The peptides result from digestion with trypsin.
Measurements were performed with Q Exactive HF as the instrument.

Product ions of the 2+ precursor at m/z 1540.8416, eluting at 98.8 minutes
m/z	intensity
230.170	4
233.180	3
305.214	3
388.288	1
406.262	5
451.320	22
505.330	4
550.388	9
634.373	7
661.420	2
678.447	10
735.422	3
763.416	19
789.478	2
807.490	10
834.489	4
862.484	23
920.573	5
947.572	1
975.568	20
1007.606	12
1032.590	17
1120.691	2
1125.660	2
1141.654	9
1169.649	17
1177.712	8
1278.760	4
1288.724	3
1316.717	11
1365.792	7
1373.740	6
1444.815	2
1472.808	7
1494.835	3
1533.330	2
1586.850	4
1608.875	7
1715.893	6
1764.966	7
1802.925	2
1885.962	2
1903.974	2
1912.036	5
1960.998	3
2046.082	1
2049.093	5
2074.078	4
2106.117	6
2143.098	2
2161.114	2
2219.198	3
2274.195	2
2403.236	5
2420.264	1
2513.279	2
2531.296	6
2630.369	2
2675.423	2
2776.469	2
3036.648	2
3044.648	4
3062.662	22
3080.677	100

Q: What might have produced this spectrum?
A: (tmtpro)-TVEEVLGHFGVNESTGLSLEQVK(tmtpro) [confident]

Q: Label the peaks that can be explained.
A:
ion	m/z
parent	3080.677
b5	862.484
y1	451.320
b6	975.568
b4	763.416
b8	1169.649
b7	1032.590
y6	1007.606
b9	1316.717
y3	678.447
y4	807.490
y2	550.388
a8	1141.654
y8	1177.712
y14	1764.966
b3	634.373
b11	1472.808
y10	1365.792
y12	1608.875
b21	2531.296
b10	1373.740
b13	1715.893
y17	2106.117
y15	1912.036
y5	920.573
b1	406.262
b20	2403.236
y16	2049.093
b12	1586.850
b17	2074.078
b2	505.330
y9	1278.760
a5	834.489
a9	1288.724
y11	1494.835
cleaved tag	305.214
y18	2219.198
b16	1960.998
a4	735.422
a11	1444.815
y7	1120.691
b22	2630.369
b18	2161.114
y3-NH3	661.420
b18-H2O	2143.098
b15	1903.974
y4-H2O	789.478
b15-H2O	1885.962
b14	1802.925
b21-H2O	2513.279
y22	2675.423
b19	2274.195
a17	2046.082
a6	947.572

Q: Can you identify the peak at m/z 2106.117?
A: m/z 2106.117 is due to y17, that is, the last 17 residues (GHFGVNESTGLSLEQVK), charge 1+.

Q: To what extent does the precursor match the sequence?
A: Using the theoretical m/z of 1540.8416, one obtains an error of 0.0 ppm.